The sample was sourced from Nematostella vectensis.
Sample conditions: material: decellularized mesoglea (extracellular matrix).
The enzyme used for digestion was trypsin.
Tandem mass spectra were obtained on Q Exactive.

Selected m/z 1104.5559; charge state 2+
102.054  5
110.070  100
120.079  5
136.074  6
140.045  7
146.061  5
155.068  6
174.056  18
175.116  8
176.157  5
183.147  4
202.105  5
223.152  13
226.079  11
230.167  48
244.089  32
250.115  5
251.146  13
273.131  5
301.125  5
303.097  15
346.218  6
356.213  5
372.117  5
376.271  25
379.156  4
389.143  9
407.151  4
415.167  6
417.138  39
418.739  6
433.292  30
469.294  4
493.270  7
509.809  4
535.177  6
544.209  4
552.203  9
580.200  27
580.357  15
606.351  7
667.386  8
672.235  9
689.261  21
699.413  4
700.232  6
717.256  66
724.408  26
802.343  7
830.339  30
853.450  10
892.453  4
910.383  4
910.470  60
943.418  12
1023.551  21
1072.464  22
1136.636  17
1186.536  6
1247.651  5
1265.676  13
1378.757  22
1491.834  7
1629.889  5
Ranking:
* (+42.01)-MENYHILELIGEGSFGK(+229.16) - probable, 90%
Mass error: -7.4 ppm; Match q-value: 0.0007; Protein match: non-specific serine/threonine protein kinase (NEMVEDRAFT_v1g136852, A7SXJ7); Measured neutral mass: 2207.097 Da
Assigned peaks:
y1	376.271
y2	433.292
y3	580.357
y4	667.386
y5	724.408
y6	853.450
y7	910.470
y8	1023.551
y9	1136.636
y10	1265.676
y11	1378.757
y12	1491.834
b1	174.056
b2	303.097
b3	417.138
b4	580.200
b5	717.256
b6	830.339
b7	943.418
b8	1072.464
y7-H2O	892.453
b5-NH3	700.232
a1	146.061
a3	389.143
a4	552.203
a5	689.261
a6	802.343
internal HI-CO	223.152
internal EN-H2O	226.079
internal EN	244.089
internal HI	251.146
internal YH-CO	273.131
internal YH	301.125
internal ILE	356.213
internal ENY	407.151
internal NYH	415.167
internal ILEL	469.294
internal HILE	493.270
internal ENYH	544.209
imm. E	102.054
imm. H	110.070
imm. F	120.079
imm. Y	136.074
whole tag	230.167